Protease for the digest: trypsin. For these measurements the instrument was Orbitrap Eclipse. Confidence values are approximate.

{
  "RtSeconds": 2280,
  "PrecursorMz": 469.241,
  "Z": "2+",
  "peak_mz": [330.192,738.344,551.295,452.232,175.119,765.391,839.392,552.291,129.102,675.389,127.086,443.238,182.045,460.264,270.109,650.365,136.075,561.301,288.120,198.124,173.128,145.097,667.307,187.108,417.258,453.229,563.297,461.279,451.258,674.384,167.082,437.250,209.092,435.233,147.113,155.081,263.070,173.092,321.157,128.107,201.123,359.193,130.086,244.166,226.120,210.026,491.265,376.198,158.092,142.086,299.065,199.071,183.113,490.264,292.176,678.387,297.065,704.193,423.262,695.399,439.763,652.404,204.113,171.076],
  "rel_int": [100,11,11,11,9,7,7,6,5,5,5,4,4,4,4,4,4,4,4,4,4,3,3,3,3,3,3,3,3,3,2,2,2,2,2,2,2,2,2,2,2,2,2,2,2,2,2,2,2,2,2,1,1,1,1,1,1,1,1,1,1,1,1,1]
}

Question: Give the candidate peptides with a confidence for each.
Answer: ATDVVGGYR
Confidence: 99%
Next best: none found

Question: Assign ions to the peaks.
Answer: 175.12 y1; 452.23 y4; 551.30 y5; 650.37 y6; 765.39 y7; 173.09 b2; 288.12 b3; 158.09 y1-NH3; 321.16 y2-NH3; 155.08 b2-H2O; 270.11 b3-H2O; 145.10 a2; 136.08 imm(Y)
Likely interfering peptide: VTADDVYR, 2+, precursor 469.73. Ions: 201.12 b2; 437.25 y3; 667.31 y5; 738.34 y6; 839.39 y7